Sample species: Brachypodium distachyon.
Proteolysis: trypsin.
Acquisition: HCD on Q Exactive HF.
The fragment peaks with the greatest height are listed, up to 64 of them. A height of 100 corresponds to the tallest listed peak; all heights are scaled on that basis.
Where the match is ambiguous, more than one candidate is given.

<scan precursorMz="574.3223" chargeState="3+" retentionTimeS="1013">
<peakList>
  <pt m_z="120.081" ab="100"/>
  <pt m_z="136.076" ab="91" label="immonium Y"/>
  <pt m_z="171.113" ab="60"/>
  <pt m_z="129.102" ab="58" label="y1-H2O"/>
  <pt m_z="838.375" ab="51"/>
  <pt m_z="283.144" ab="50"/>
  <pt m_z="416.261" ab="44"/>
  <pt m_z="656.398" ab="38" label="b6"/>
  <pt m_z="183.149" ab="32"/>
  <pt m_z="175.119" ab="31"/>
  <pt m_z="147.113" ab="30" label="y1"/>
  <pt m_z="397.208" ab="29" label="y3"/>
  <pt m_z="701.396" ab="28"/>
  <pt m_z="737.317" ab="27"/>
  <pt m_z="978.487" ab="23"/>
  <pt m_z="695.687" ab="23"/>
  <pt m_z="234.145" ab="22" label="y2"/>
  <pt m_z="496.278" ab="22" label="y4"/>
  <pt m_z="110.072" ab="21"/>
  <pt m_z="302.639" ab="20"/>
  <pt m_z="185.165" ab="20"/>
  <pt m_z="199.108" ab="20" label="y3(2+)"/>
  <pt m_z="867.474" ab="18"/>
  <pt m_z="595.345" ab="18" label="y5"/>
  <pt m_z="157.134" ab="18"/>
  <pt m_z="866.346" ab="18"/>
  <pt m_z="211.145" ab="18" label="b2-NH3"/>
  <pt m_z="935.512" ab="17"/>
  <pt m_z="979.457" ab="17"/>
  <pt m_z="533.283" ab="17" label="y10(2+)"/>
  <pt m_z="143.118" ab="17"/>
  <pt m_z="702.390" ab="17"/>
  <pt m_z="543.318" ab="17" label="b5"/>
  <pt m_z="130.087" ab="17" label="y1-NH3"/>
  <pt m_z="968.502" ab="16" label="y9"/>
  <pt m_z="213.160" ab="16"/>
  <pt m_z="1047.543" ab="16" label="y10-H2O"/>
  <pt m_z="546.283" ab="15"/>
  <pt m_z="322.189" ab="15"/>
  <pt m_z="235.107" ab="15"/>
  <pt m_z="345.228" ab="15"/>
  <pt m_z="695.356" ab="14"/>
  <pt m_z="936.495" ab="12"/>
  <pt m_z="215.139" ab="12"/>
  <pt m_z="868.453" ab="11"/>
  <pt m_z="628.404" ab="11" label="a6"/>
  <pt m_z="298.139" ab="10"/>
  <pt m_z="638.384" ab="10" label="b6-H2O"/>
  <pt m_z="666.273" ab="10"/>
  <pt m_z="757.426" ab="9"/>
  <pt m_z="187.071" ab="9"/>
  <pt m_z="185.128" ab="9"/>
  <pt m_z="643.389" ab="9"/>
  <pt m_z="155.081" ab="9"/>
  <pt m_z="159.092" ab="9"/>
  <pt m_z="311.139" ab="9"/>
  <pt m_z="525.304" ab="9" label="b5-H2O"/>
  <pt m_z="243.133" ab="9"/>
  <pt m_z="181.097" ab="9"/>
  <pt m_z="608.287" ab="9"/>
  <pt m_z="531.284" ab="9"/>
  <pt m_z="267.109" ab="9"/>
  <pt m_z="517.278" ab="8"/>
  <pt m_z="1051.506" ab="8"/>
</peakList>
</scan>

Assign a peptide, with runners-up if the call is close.
KVEVSIPTGSQVVYSK
Probability: 99%
Other candidates: none

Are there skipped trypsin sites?
Yes: after K1 (1 in all).

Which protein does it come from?
20 kDa chaperonin, chloroplastic (LOC100837856, I1H026), residues 106 to 121.